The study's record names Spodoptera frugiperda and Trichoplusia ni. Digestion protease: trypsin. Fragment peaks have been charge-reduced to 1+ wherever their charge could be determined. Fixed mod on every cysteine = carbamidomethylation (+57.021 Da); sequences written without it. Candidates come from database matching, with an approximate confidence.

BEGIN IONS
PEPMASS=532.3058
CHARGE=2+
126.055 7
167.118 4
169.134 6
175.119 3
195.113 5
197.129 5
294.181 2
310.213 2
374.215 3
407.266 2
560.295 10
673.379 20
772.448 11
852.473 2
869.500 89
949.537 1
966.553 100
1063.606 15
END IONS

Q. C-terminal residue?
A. Arginine (R).

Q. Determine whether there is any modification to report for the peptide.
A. No reportable modification.

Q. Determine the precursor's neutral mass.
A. 1062.597 Da. Working: subtract the proton mass 1.00728 from the m/z, then multiply by 2.

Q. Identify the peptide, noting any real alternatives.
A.
#1 PPPVLWAQR - 0.99

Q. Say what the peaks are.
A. 175.119 y1, 374.215 y3, 560.295 y4, 673.379 y5, 772.448 y6, 869.500 y7, 966.553 y8, 195.113 b2, 852.473 y7-NH3, 167.118 a2, 1063.606 precursor, 169.134 int. PV-CO, 197.129 int. PV, 294.181 int. PPV, 310.213 int. PVL, 407.266 int. PPVL

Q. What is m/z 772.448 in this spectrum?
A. m/z 772.448, ion y6, the last 6 residues (VLWAQR), charge 1+.

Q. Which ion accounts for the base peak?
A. For m/z 966.553, the assignment is y8: the last 8 residues (PPVLWAQR), charge 1+.